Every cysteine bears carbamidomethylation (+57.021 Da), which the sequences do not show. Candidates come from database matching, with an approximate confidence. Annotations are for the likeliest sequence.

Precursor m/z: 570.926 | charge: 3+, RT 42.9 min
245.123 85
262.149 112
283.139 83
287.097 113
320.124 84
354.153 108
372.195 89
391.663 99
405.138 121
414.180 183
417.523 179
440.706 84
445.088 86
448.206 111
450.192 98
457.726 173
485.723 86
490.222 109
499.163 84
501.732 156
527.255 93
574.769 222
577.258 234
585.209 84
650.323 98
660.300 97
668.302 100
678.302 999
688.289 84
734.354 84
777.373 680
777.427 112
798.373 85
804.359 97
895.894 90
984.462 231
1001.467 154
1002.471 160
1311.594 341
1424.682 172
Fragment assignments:
678.302,y6
777.373,y7
1311.594,y11
577.258,y5
574.769,y10++
457.726,y8++
1424.682,y12
1002.471,y9 iso1
1001.467,y9
287.097,b3
262.149,y2
660.300,y6-H2O
245.123,y2-NH3
798.373,y14++
ID: DGNLYFSHVTEADSR
Estimated confidence: 99%
Calculated mass: 1709.7645 Da; Bonds covered: 10 of 14; Neutral mass: 1709.756 Da

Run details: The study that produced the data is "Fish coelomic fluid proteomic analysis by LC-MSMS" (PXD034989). Peptides were produced with trypsin as the protease. Data acquired on timsTOF Pro.